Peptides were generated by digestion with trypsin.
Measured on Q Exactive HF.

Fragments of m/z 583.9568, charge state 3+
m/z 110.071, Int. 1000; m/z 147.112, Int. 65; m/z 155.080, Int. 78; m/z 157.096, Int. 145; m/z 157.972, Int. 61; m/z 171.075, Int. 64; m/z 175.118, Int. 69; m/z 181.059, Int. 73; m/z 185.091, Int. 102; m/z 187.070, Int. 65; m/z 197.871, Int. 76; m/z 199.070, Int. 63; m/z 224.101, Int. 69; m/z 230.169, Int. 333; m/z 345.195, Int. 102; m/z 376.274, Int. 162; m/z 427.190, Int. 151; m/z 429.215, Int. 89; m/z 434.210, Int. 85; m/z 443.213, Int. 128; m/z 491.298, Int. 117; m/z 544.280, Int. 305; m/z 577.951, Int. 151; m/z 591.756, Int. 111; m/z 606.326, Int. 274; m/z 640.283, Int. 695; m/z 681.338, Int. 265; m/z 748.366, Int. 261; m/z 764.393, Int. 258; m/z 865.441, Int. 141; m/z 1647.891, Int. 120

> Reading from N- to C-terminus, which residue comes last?
Lysine (K).

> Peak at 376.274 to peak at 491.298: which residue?
It works out to 115.024, which fits aspartate (D) (residue mass 115.027).

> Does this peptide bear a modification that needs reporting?
Yes (a TMT 6/10/11-plex tag on the N-terminus and a TMT 6/10/11-plex tag on K12).

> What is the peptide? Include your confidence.
(+229.16)-DQTSSHTSADDK(+229.16) (prob. 99%)

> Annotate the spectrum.
* 376.274 = y1
* 491.298 = y2
* 606.326 = y3
* 764.393 = y5
* 865.441 = y6
* 345.195 = b1
* 748.366 = b5
* 443.213 = b6^2
* 434.210 = b6-H2O^2
* 577.951 = prec-H2O^3
* 187.070 = int AD
* 110.071 = Imm-H
* 230.169 = whole tag

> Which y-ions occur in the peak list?
y1, y2, y3, y5 and y6.

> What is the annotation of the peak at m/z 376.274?
That's y1 at m/z 376.274, in other words the last residue (K), charge 1+.